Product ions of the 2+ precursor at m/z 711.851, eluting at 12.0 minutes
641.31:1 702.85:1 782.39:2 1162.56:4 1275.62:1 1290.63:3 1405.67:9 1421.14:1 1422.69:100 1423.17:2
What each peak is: 782.39 = y_6, 1275.62 = y_11, 641.31 = b_6, 1290.63 = b_11, 702.85 = p-H2O++, 1422.69 = p
Interpretation: FLGEGHHRVQEN
Est. probability: 0.90
Mods: none | Intensity explained: 87% | Backbone bonds with an ion: 3 of 11 | Protein's organism: Homo sapiens | Observed mass: 1421.687 Da

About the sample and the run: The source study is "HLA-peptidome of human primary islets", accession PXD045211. The sample material stems from Homo sapiens. Recorded for this sample: material: pancreatic islets; clinical group: non-diabetic donor; treatment: none (untreated); extract: HLA class I-bound peptides (W6/32 immunoprecipitation). Keep in mind that nobody digested this sample with a protease before measuring it. The mass spectrometer was timsTOF SCP.